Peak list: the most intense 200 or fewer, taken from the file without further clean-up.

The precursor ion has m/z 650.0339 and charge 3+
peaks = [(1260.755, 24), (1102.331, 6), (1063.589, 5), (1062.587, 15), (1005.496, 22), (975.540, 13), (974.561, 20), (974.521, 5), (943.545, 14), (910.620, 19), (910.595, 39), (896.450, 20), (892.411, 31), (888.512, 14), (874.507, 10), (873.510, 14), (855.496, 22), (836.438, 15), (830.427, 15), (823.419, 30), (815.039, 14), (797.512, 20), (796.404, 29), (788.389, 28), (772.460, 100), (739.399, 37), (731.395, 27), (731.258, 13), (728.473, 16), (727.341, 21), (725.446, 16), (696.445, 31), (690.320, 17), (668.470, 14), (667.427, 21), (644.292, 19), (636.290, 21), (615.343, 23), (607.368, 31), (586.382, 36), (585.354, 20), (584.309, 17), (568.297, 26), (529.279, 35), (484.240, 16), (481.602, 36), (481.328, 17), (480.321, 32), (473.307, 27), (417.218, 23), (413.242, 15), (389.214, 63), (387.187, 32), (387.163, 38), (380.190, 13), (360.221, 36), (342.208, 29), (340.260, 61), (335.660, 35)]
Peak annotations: 360.221 [y3 +VNK], 473.307 [y4 +I], 586.382 [y5 +I], 772.460 [y7 +GE], 873.510 [y8 +T], 974.561 [y9 +T], 739.399 [y14++], 340.260 [b3 +LLL], 974.521 [b9], 855.496 [y8-H2O], 796.404 [y15-NH3++], 607.368 [b6-H2O], 413.242 [internal GEII], 874.507 [y8 iso1]
Candidate sequences:
1) LLLMPGVYSTTGEIIVNK: 90%
Modifications: none
Monoisotopic mass: 1947.0751 Da
Mass error: +2.5 ppm
Backbone bonds with an ion: 8 of 17
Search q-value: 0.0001
Residues the ladder does not order: P5-S9, G12-E13, V16-K18

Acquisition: Origin (species): Flavobacterium johnsoniae. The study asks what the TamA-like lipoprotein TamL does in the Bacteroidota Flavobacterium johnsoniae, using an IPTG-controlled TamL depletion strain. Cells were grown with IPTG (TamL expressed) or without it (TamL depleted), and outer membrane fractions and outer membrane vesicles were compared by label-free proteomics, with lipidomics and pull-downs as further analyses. The sample: medium: CYE medium. Proteolysis was carried out with trypsin. Instrument used: timsTOF Pro.